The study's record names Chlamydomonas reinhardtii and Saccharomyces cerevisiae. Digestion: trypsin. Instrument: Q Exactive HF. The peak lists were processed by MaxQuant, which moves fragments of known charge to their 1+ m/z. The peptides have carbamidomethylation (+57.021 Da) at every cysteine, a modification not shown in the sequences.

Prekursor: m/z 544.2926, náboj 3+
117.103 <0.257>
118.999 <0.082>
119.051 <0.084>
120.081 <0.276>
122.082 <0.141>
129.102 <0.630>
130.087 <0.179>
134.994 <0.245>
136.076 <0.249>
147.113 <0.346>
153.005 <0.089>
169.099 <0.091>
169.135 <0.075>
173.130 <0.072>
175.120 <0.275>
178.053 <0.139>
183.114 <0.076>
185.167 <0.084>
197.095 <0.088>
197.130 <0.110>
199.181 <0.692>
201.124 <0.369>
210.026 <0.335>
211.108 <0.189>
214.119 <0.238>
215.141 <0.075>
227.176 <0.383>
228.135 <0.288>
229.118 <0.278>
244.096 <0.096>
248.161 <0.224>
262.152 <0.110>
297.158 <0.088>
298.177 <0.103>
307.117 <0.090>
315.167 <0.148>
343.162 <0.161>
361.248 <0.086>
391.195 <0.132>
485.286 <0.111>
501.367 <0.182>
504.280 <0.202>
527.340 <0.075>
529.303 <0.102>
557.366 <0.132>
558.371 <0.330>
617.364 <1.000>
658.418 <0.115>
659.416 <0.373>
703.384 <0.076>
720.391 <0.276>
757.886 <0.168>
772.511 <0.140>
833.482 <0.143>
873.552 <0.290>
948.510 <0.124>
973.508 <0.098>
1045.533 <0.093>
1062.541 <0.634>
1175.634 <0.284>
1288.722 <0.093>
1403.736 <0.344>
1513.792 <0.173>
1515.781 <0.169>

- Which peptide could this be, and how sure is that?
  VQDLINDLSKQETK (0.99)

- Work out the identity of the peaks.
  y1-H2O (129.102); y1-NH3 (130.087); y1 (147.113); b2-NH3 (211.108); b2 (228.135); y2 (248.161); a3 (315.167); b3 (343.162); y6 (720.391); y13-NH3(2+) (757.886); y7 (833.482); y8 (948.510); y9-NH3 (1045.533); y9 (1062.541); y10 (1175.634); y11 (1288.722); y12 (1403.736); y13-H2O (1513.792)

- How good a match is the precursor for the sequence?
  The m/z calculates to 544.2931, so the error is -0.9 ppm.

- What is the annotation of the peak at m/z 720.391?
  The peak at m/z 720.391 is y6: the last 6 residues (SKQETK), charge 1+.

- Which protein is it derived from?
  Protein SNQ2 (SNQ2, P32568, Saccharomyces cerevisiae), residues 1141 to 1154.